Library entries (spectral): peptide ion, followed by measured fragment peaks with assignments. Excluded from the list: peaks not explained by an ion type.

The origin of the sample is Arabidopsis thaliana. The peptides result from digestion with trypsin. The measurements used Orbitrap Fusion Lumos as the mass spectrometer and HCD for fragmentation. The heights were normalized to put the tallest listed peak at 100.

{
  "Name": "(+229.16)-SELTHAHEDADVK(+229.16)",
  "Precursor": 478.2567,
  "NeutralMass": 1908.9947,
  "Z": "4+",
  "data": [[376.276,100,"y1"],[625.305,33,"b9²⁺"],[417.206,32,"b9³⁺"],[475.345,32,"y2"],[230.170,27,"whole tag"],[718.337,24,"b11²⁺"],[110.071,21,"imm(H)"],[868.472,20,"b6"],[446.245,20,"b2"],[660.377,16,"b4"],[797.435,15,"b5"],[590.372,15,"y3"],[503.270,14,"b7²⁺"],[559.329,13,"b3"],[567.791,10,"b8²⁺"],[399.221,7,"b5²⁺"],[660.823,7,"b10²⁺"],[434.741,7,"b6²⁺"],[382.136,6,"HED internal"],[209.104,6,"HA internal"],[453.173,5,"AHED internal"],[642.366,5,"b4-H2O"],[709.332,4,"b11-H2O²⁺"],[378.863,3,"b8³⁺"],[616.299,3,"b9-H2O²⁺"],[267.109,3,"HE internal"],[769.441,3,"a5"],[531.334,3,"a3"],[840.479,3,"a6"],[418.250,3,"a2"],[440.884,3,"b10³⁺"]]
}
How sure: high